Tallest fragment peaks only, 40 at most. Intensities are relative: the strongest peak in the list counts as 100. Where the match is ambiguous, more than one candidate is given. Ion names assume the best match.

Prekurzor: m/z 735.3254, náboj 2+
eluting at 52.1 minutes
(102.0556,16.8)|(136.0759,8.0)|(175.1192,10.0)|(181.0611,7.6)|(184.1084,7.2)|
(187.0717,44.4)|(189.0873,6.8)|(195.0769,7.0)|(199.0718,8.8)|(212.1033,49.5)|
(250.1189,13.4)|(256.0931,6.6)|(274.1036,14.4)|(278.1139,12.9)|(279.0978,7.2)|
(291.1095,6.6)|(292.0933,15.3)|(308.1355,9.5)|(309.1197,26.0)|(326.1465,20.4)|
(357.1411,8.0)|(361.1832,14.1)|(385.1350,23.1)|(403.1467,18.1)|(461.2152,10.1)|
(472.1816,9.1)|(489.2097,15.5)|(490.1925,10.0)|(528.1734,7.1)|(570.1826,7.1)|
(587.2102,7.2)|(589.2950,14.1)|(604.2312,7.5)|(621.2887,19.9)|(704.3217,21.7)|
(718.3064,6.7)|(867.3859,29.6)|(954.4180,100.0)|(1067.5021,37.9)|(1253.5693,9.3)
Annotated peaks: 175.1192 [y1 +R]; 361.1832 [y3 +GE]; 589.2950 [y5 +EV]; 704.3217 [y6 +D]; 867.3859 [y7 +Y]; 954.4180 [y8 +S]; 1067.5021 [y9 +I]; 1253.5693 [y11 +GQ[+0.9840]]; 274.1036 [b3 +ESG]; 403.1467 [b4 +Q[+0.9840]]; 199.0718 [b2-H2O]; 256.0931 [b3-H2O]; 385.1350 [b4-H2O]; 102.0556 [a1]; 189.0873 [a2]; 187.0717 [int GQ[+0.9840]]; 279.0978 [int YD]; 136.0759 [imm Y]
Candidate peptides:
1. ESGQ[+0.9840]ISYDEVGER (confidence 99%)
Monoisotopic mass: 1468.6318 Da
Precursor error: +3.0 ppm
Source protein: Desmoplakin (DSP, P15924)
Taxon: Homo sapiens
Measured neutral mass: 1468.636 Da
Order not fixed by the main ion series: E1-S2, E9-V10, G11-E12

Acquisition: Species sampled: Homo sapiens. Sample conditions: material: saliva; clinical group: healthy; fraction: 5. Precursors were fragmented using HCD.